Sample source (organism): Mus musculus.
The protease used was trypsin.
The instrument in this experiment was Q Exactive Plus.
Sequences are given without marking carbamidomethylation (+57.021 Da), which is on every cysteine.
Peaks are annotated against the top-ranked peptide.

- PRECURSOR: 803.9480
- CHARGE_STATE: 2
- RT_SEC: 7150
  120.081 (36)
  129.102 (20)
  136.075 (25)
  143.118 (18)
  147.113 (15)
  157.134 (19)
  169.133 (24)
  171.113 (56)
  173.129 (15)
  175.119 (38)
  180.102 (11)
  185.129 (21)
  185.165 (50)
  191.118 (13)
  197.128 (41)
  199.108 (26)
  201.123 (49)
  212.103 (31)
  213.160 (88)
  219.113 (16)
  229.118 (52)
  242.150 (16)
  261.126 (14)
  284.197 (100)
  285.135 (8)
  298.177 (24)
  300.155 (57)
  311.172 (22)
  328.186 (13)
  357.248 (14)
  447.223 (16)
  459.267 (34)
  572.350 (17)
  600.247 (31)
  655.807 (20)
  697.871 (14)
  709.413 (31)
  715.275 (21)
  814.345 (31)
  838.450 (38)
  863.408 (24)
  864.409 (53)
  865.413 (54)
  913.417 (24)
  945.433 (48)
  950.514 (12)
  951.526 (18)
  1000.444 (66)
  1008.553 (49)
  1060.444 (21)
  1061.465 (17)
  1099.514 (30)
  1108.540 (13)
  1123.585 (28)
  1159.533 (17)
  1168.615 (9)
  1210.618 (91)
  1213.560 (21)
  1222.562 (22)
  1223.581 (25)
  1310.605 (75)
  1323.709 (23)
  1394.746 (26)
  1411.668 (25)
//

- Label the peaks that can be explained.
  175.119 y1 +R, 459.267 y4 +GNL, 572.350 y5 +I, 709.413 y6 +H, 838.450 y7 +E, 951.526 y8 +I, 1008.553 y9 +G, 1123.585 y10 +D, 1210.618 y11 +S, 1323.709 y12 +I, 1394.746 y13 +A, 697.871 y13(2+), 213.160 b2 +VL, 284.197 b3 +A, 185.165 a2, 300.155 int GIE

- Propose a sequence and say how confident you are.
  1. VLAISDGIEHIGNLR, probability 0.99

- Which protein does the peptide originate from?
  Sodium- and chloride-dependent GABA transporter 3 (Slc6a11, P31650), residues 206 to 220.